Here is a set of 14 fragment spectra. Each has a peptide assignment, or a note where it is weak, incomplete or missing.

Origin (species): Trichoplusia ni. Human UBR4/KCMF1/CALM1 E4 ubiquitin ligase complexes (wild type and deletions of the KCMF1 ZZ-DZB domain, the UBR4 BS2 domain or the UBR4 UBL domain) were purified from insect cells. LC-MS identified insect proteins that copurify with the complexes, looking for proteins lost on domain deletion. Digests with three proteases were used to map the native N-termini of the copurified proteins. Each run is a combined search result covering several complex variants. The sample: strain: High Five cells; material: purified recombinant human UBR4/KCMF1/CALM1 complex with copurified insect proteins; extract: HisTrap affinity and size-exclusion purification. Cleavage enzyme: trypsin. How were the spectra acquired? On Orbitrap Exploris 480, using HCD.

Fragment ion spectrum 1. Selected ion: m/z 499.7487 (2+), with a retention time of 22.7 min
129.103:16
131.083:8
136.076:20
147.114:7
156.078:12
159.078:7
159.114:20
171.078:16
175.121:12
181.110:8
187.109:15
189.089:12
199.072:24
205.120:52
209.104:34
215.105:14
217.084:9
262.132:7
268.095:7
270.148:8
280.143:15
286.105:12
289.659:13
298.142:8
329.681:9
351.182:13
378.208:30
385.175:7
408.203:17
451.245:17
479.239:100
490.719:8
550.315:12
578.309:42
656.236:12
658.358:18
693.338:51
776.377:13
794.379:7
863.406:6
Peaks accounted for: y2 (205.12); b2 (209.10); b3 (280.14); b4 (351.18); b5 (408.20); b6 (479.24); b7 (578.31); b7++ (289.66); b8 (693.34); b9 (794.38); y2-H2O (187.11); b3-H2O (262.13); b9-H2O (776.38); b10-H2O (863.41); a2 (181.11); a6 (451.25); a7 (550.32); int(TS-H2O) (171.08); int(TS) (189.09); int(DT-H2O) (199.07); int(VD) (215.11); int(DT) (217.08)
Candidate peptides:
1. HAAAGAVDTSV: confident
Calculated mass: 997.4829 Da
Matched intensity: 69%
Observed mass: 997.483 Da
Residues the ladder does not order: H1-A2, S10-V11

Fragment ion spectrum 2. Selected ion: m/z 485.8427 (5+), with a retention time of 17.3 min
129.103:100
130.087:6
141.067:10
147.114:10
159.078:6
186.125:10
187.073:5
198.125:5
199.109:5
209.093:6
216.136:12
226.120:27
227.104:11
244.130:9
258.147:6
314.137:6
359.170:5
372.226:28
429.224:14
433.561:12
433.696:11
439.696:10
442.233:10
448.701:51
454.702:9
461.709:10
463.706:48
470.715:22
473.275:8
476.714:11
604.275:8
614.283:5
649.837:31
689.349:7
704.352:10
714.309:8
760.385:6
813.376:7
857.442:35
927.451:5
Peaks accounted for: y1 (147.11); y3 (372.23); y4 (473.28); y6 (689.35); y7 (760.39); y8 (857.44); y8++ (429.22); y12++ (649.84); y12+++ (433.56); y20+++ (704.35); b2 (187.07); b6 (614.28); y1-H2O (129.10); y1-NH3 (130.09); y2-NH3 (258.15); a2 (159.08); int(PES) (314.14); int(PESK) (442.23)
Candidate peptides:
1. ADKPSDNDGKVPESKPASETPQK: probable
Calculated mass: 2424.1769 Da
Matched intensity: 50%
Observed mass: 2424.177 Da
Residues the ladder does not order: A1-D2, P4-D6, N7-V11, P12-K15, S18-E19, P21-Q22

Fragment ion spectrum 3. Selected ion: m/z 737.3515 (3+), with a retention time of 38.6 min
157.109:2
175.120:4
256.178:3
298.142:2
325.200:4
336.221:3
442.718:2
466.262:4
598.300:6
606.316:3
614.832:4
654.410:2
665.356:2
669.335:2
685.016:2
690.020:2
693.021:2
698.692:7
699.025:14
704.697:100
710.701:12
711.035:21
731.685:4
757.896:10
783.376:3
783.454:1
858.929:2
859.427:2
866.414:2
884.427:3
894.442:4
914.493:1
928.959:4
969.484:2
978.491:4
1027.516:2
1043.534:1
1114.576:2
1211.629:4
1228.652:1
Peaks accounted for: y1 (175.12); y5++ (336.22); y7++ (466.26); y10 (1228.65); y10++ (614.83); y11++ (665.36); y13++ (757.90); y15++ (858.93); y16++ (894.44); b2 (256.18); y1-H2O (157.11); y5-NH3 (654.41); y6-NH3 (783.45); y7-NH3 (914.49); y8-NH3 (1043.53); y9-NH3 (1114.58); y10-NH3 (1211.63); y10-NH3++ (606.32); y17-H3PO4++ (928.96); y18-H3PO4++ (978.49); b3-H3PO4 (325.20); b6-H3PO4 (598.30); b7-H3PO4 (669.34); b8-H3PO4 (783.38); b9-H3PO4 (884.43); b9-H3PO4++ (442.72); b18-H3PO4++ (969.48); parent-H3PO4+++ (704.70); parent-NH3+++ (731.69); int(PAE) (298.14); y15++ isotope (859.43)
Candidate peptides:
1. RVS[Phospho]ASDANTPAEMELLNRR: confident
Calculated mass: 2209.0311 Da
Matched intensity: 75%
Observed mass: 2209.033 Da
Residues the ladder does not order: R1-V2, S5-D6, A7-N8, P10-E12, M13-E14, L15-R18

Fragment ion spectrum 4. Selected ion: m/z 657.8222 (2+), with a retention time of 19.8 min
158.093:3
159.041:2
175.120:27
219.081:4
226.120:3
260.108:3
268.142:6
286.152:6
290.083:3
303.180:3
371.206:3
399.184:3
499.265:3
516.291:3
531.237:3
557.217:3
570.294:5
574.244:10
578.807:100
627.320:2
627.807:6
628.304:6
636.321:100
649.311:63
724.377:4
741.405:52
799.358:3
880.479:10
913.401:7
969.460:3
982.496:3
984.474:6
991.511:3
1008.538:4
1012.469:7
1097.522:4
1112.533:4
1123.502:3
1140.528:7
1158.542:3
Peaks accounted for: y1 (175.12); y2 (303.18); y4 (516.29); y6 (741.41); y6++ (371.21); y9++ (578.81); b1 (159.04); b2 (290.08); b4 (574.24); b6 (799.36); b7 (913.40); b8 (1012.47); b9 (1140.53); y1-NH3 (158.09); y2-NH3 (286.15); y4-NH3 (499.27); y5-NH3 (627.32); y6-NH3 (724.38); y7-NH3 (880.48); y8-NH3 (1008.54); y9-NH3++ (570.29); b4-NH3 (557.22); b9-NH3 (1123.50); a8 (984.47); a9 (1112.53); parent-NH3++ (649.31); int(PQ) (226.12); int(MQ) (260.11)
Candidate peptides:
1. [Carbamyl]-DMQRPQNVQR: probable
Calculated mass: 1313.6259 Da
Matched intensity: 71%
Observed mass: 1313.630 Da
Residues the ladder does not order: Q3-R4, P5-Q6

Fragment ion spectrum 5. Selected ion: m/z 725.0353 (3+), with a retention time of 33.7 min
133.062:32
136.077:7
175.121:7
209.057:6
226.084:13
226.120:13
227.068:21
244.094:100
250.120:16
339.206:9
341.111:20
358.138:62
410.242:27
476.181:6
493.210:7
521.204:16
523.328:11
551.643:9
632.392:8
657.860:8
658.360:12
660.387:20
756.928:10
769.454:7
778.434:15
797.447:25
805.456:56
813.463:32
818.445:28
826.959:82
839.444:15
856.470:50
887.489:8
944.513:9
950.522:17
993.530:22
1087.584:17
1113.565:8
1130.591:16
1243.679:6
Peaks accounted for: y1 (175.12); y7 (856.47); y8 (993.53); y9 (1130.59); y10 (1243.68); y11++ (657.86); y14++ (778.43); y15++ (826.96); b2 (244.09); b3 (358.14); b4 (521.20); y7-NH3 (839.44); y9-NH3 (1113.57); y15-NH3++ (818.45); b2-H2O (226.08); b2-NH3 (227.07); b3-NH3 (341.11); a4 (493.21); int(PGA) (226.12); int(PGAI) (339.21); int(PGAIA) (410.24); int(PGAIAI) (523.33); imm(Y) (136.08); y11++ isotope (658.36)
Candidate peptides:
1. DQNYPGAIAIHHPNVAEK[Carbamyl]R: likely
Observed mass: 2172.084 Da

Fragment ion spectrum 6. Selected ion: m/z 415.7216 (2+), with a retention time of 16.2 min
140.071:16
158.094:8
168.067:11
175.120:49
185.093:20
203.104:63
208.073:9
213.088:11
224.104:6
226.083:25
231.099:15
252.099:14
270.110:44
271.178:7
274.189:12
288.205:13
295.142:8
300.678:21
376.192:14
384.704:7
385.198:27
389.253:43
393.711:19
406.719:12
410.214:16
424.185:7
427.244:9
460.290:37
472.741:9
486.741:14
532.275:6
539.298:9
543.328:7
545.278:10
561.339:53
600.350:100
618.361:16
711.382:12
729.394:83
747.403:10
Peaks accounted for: y1 (175.12); y2 (288.21); y3 (389.25); y4 (460.29); y5 (543.33); y6 (600.35); y6++ (300.68); y7 (729.39); b2 (231.10); y1-NH3 (158.09); y2-NH3 (271.18); y7-H2O (711.38); b2-H2O (213.09); b3-H2O (270.11); b5-H2O (424.19); a2 (203.10); parent-H2O++ (406.72)
Candidate peptides:
1. TEGT[Dehydrated]ATIR: possible
2. TE[Dehydrated]GTATIR: unlikely
3. T[Dehydrated]EGTATIR: unlikely
Observed mass: 829.429 Da

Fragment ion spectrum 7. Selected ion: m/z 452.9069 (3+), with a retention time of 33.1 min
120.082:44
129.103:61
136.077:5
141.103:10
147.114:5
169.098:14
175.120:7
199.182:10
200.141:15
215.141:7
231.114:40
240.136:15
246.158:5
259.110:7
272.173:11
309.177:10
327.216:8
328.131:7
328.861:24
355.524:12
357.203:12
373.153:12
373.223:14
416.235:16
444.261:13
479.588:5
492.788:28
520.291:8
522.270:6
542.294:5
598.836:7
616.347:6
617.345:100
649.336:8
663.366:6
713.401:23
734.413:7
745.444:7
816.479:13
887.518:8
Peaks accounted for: y1 (175.12); y2 (272.17); y3 (373.22); y4 (520.29); y5 (617.35); y5++ (309.18); y6 (745.44); y7 (816.48); y8 (887.52); y8++ (444.26); y9++ (492.79); y9+++ (328.86); b2 (259.11); b3 (373.15); a2 (231.11); int(PA-CO) (141.10); int(PA) (169.10); int(AK) (200.14); int(PAA) (240.14); imm(F) (120.08)
Candidate peptides:
1. [Glu->pyro-Glu]-EFNPAAKPFTPR: likely
Observed mass: 1355.699 Da

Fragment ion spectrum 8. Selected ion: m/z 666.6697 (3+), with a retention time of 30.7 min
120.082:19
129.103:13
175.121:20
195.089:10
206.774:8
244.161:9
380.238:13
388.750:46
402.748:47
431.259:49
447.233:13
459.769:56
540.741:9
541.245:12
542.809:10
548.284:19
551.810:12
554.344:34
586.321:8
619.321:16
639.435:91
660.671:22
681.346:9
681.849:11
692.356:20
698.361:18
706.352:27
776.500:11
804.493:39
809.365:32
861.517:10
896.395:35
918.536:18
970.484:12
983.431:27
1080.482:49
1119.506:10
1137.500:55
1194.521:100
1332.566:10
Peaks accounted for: y1 (175.12); y4 (447.23); y5 (548.28); y6 (619.32); y7 (706.35); y8 (809.37); y9 (896.40); y10 (983.43); y11 (1080.48); y11++ (540.74); y12 (1137.50); y13 (1194.52); b5 (554.34); b7 (804.49); b7++ (402.75); b8 (861.52); b8++ (431.26); b9 (918.54); b9++ (459.77); b11++ (551.81); y12-H2O (1119.51); b2-NH3++ (120.08); b11-H2O++ (542.81); b12-H2O++ (586.32); b14-H2O++ (681.35); b14-NH3++ (681.85); a7 (776.50); parent-H2O+++ (660.67); int(HG) (195.09); y11++ isotope (541.25)
Candidate peptides:
1. RVLGQLHGGPSSCSATGTNR: confident
Calculated mass: 1996.9861 Da
Matched intensity: 77%
Observed mass: 1996.987 Da
Residues the ladder does not order: R1-Q5, L6-H7, G17-N19

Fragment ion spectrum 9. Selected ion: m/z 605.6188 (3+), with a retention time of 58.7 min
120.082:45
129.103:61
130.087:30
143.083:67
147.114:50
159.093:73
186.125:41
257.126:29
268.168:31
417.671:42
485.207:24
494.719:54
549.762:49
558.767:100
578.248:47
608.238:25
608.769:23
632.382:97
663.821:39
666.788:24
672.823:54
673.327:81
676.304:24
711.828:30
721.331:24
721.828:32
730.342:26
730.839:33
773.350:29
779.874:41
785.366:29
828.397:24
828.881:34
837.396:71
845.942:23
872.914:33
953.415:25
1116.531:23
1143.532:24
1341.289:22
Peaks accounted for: none
Candidate peptides: no confident match
Observed mass: 1813.835 Da

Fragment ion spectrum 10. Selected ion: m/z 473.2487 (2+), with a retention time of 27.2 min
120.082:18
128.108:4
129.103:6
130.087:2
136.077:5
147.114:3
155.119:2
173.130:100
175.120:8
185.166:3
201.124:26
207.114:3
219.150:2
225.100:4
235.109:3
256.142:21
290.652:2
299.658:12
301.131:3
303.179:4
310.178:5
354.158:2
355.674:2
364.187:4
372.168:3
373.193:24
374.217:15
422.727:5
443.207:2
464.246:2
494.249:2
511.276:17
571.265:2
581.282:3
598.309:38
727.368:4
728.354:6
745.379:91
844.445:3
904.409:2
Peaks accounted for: y1 (175.12); y2 (303.18); y3 (374.22); y4 (511.28); y4++ (256.14); y5 (598.31); y5++ (299.66); y6 (745.38); y6++ (373.19); y7 (844.45); y7++ (422.73); b2 (201.12); y4-NH3 (494.25); y5-NH3 (581.28); y5-H2O++ (290.65); y6-H2O (727.37); y6-NH3 (728.35); y6-H2O++ (364.19); a2 (173.13); parent-H2O++ (464.25); int(FS-CO) (207.11); int(SH) (225.10); int(FS) (235.11); int(FSH-H2O) (354.16); int(FSH) (372.17); int(FSHA) (443.21); imm(F) (120.08)
Candidate peptides:
1. TVFSHAQR: confident
Calculated mass: 944.4828 Da
Matched intensity: 91%
Observed mass: 944.483 Da
Residues the ladder does not order: none

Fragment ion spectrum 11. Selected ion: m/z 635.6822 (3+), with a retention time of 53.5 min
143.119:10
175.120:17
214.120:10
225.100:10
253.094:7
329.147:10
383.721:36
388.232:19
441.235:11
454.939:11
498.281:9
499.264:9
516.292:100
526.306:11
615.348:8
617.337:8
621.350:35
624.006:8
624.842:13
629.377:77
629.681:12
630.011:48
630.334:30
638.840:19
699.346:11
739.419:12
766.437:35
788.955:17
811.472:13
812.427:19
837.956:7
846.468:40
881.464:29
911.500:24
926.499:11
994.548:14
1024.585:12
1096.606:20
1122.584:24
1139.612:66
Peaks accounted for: y1 (175.12); y3 (388.23); y4 (516.29); y5 (629.38); y6 (766.44); y6++ (383.72); y7 (881.46); y7++ (441.24); y8 (994.55); y12++ (739.42); y13++ (788.96); y13+++ (526.31); y14++ (846.47); b2 (214.12); b3 (329.15); b6 (699.35); b7 (812.43); b8 (911.50); b9 (1024.59); b10 (1139.61); b11++ (638.84); y4-H2O (498.28); y4-NH3 (499.26); y14-NH3++ (837.96); b10-NH3 (1122.58); parent-H2O+++ (629.68); parent-NH3+++ (630.01); int(DH-CO) (225.10); int(DH) (253.09)
Candidate peptides:
1. [Carbamyl]-GLDVDRLVIDHIQVNR: probable
Calculated mass: 1904.0228 Da
Matched intensity: 81%
Observed mass: 1904.025 Da
Residues the ladder does not order: G1-L2, D5-R6, V14-N15

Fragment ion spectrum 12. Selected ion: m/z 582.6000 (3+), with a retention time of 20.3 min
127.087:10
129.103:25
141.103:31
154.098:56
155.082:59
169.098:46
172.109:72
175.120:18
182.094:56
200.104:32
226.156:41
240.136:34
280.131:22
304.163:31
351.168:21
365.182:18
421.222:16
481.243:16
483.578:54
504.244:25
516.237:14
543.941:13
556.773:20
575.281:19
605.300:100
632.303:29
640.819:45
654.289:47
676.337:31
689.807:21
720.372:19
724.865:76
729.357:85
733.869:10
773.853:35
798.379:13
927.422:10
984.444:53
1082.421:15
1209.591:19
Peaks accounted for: y1 (175.12); y2 (304.16); y4 (504.24); y5 (575.28); y6 (632.30); y7 (729.36); y7++ (365.18); y10 (1082.42); y12++ (654.29); y13++ (689.81); y15++ (773.85); y15+++ (516.24); b2 (200.10); y8-H3PO4 (798.38); y9-H3PO4 (927.42); y10-H3PO4 (984.44); y11-H3PO4++ (556.77); y12-H3PO4 (1209.59); y12-H3PO4++ (605.30); y13-H3PO4++ (640.82); y14-H3PO4++ (676.34); y15-H3PO4++ (724.87); b2-H2O (182.09); b3-NH3 (280.13); b4-NH3 (351.17); b5-H2O (421.22); a2 (172.11); int(PG-CO) (127.09); int(AP-CO) (141.10); int(PG) (155.08); int(AP) (169.10); int(PK) (226.16); int(APA) (240.14)
Candidate peptides:
1. QAPAAPKGES[Phospho]PGAAEER: confident
Calculated mass: 1744.7781 Da
Matched intensity: 86%
Observed mass: 1744.778 Da
Residues the ladder does not order: Q1-A2, P3-A4, P6-K7, G8-S10, A14-E15

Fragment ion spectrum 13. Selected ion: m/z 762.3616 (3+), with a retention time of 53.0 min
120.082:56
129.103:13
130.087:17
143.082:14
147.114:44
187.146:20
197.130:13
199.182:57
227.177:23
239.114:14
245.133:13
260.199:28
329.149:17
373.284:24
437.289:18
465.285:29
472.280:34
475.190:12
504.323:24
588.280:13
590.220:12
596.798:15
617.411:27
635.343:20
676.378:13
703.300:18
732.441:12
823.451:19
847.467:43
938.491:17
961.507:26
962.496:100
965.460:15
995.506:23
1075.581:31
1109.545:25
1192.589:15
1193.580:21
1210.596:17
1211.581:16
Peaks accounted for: y1 (147.11); y4 (472.28); y5 (635.34); y8 (965.46); b2 (143.08); b4 (329.15); y1-H2O (129.10); y1-NH3 (130.09); imm(F) (120.08)
Candidate peptides:
1. AAADAVQIFGGN[Deamidated]GFNTDYPVEK: likely
Observed mass: 2284.063 Da

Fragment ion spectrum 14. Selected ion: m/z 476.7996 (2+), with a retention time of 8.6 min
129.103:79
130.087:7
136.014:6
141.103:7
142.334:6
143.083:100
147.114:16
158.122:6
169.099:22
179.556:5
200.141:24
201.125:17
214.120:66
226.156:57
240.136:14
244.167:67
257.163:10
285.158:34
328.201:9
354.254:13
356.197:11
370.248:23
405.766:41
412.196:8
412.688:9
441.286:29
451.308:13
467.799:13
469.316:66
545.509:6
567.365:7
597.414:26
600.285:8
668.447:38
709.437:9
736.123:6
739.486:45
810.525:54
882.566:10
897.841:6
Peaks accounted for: y1 (147.11); y2 (244.17); y4 (469.32); y5 (597.41); y6 (668.45); y7 (739.49); y7++ (370.25); y8 (810.53); y8++ (405.77); y9++ (441.29); b2 (143.08); b3 (214.12); b4 (285.16); b5 (356.20); b8 (709.44); y1-H2O (129.10); y1-NH3 (130.09); y2-H2O (226.16); y3-H2O (354.25); y4-H2O (451.31); a4 (257.16); a5 (328.20); parent-H2O++ (467.80); int(AK) (200.14)
Candidate peptides:
1. AAAAAKPKPK: confident
Calculated mass: 951.5866 Da
Matched intensity: 86%
Observed mass: 951.585 Da
Residues the ladder does not order: P7-K8